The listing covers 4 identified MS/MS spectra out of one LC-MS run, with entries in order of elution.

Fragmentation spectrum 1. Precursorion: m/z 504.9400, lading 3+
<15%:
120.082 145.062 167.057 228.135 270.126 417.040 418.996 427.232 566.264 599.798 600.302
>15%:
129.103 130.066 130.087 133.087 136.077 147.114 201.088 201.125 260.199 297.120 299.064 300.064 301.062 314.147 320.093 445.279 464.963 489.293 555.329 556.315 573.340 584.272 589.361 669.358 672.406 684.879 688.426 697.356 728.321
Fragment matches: y1-H2O at 129.103, y1-NH3 at 130.087, b2 at 145.062, y1 at 147.114, internal-NI at 228.135, y2 at 260.199, internal-QGQ at 314.147, internal-QGQI at 427.232, y4 at 445.279, y5-NH3 at 556.315, y5 at 573.340, internal-PPTSSN at 584.272, internal-PTSSNI at 600.302, y6 at 672.406, y13++ at 684.879, b8 at 728.321
What it could be:
1. GSPPTSSNIVQGQIK 0.90
Molecular formula: C64H109N19O23; Theoretical neutral mass: 1511.7944 Da; Error: +2.5 ppm; Order not fixed by the main ion series: G1-S2, P3-N8, G12-Q13

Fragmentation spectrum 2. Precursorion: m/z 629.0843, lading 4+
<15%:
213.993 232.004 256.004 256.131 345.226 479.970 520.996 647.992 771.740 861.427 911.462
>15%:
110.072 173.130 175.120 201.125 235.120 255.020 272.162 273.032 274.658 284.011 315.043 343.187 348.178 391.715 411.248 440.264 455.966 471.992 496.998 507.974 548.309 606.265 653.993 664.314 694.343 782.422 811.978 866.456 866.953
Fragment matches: Imm-H at 110.072, a2 at 173.130, y1 at 175.120, b2 at 201.125, internal-PH at 235.120, b3 at 272.162, y4++ at 274.658, y5++ at 343.187, y6++ at 391.715, y3 at 411.248, y4 at 548.309, internal-PHQQD at 606.265, y11++ at 694.343, y20+++ at 771.740, y6 at 782.422, b16++ at 866.456, b16++ isotope at 866.953, y15++ at 911.462
What it could be:
1. SLALVAHTGYLPHQQDPHHVHR 0.90
Molecular formula: C112H169N37O30; Theoretical neutral mass: 2512.2836 Da; Error: +9.7 ppm; Order not fixed by the main ion series: S1-L2, L4-H7, T8-L11, P12-D16, V20-H21

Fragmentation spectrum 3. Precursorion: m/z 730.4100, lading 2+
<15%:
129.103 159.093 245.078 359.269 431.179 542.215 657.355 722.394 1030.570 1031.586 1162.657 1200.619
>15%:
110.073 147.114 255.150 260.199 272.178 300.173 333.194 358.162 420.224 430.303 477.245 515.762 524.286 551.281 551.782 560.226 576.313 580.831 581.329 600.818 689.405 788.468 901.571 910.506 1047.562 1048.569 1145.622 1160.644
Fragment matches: Imm-H at 110.073, y1-H2O at 129.103, y1 at 147.114, Imm-W at 159.093, internal-DE at 245.078, y2 at 260.199, a2 at 272.178, b2 at 300.173, y3 at 359.269, y4 at 430.303, b8++ at 515.762, y9++ at 524.286, b9++ at 551.281, b9++ isotope at 551.782, y10++ at 580.831, y10++ isotope at 581.329, b10++ at 600.818, b11++ at 657.355, y8 at 910.506, y9 at 1047.562, y9 isotope at 1048.569, y10 at 1160.644, b10 at 1200.619
What it could be:
1. WLLHDEVHAVLK 0.99
Molecular formula: C69H106N18O17; Theoretical neutral mass: 1458.7983 Da; Error: +4.9 ppm; Order not fixed by the main ion series: W1-L2, D5-H8

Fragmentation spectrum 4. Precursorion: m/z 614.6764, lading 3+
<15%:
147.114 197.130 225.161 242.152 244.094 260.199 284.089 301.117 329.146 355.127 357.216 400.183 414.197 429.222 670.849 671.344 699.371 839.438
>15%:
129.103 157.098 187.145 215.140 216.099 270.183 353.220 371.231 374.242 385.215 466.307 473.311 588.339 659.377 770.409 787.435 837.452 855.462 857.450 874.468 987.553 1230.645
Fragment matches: a2 at 129.103, y1 at 147.114, b2 at 157.098, internal-LT-CO at 187.145, internal-LT-H2O at 197.130, internal-LT at 215.140, internal-SQ at 216.099, internal-LQ at 242.152, internal-GDA at 244.094, y2 at 260.199, b3 at 270.183, internal-QGD at 301.117, internal-DVN at 329.146, b4-H2O at 353.220, y3-NH3 at 357.216, b4 at 371.231, y3 at 374.242, y7-H2O++ at 385.215, internal-ADVN at 400.183, y8-NH3++ at 429.222, b5-H2O at 466.307, y4 at 473.311, y5 at 588.339, y6 at 659.377, y13-H2O++ at 670.849, y13-NH3++ at 671.344, y7-NH3 at 770.409, y7 at 787.435, b9-H2O at 837.452, b9 at 855.462, y8-NH3 at 857.450, y8 at 874.468, y9 at 987.553, y12 at 1230.645
What it could be:
1. GVLTLQGDALSQADVNLK 0.99
Molecular formula: C79H136N22O28; Theoretical neutral mass: 1840.9894 Da; Error: +9.7 ppm; Order not fixed by the main ion series: G1-V2, L5-Q6, G7-A9

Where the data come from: Sample species: Homo sapiens. The protease used was trypsin. Fragmentation was done with HCD.